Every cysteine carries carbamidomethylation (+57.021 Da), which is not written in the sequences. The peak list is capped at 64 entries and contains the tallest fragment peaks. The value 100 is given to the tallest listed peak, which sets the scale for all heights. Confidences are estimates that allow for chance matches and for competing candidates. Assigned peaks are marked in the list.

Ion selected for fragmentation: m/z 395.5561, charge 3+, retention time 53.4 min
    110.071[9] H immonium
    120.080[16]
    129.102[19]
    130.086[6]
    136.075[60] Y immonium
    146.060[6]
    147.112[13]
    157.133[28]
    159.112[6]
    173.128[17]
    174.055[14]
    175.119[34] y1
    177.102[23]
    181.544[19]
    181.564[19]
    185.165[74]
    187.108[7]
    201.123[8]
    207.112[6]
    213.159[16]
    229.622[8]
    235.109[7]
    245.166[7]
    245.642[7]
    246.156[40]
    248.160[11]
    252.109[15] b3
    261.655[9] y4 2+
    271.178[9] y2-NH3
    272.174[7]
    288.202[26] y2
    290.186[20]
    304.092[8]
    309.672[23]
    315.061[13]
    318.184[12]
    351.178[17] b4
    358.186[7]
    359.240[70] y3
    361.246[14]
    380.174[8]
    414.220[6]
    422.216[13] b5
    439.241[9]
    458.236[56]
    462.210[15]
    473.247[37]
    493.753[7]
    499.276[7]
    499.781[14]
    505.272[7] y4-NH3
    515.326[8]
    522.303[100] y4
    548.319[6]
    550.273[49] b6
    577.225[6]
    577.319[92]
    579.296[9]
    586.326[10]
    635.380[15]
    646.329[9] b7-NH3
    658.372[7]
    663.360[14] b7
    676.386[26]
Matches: {"GGHVAQIYAIR": 0.99}
Monoisotopic mass: 1183.6462 Da
Matched intensity: 35%
Cleavages seen: 8 of 10
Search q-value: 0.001
Protein match: Small ribosomal subunit protein uS9 (Rps16, P14131)

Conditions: Sample: Mus musculus. Proteins were subjected to digestion with trypsin. For these measurements the instrument was LTQ Orbitrap Elite and fragmentation was done by HCD.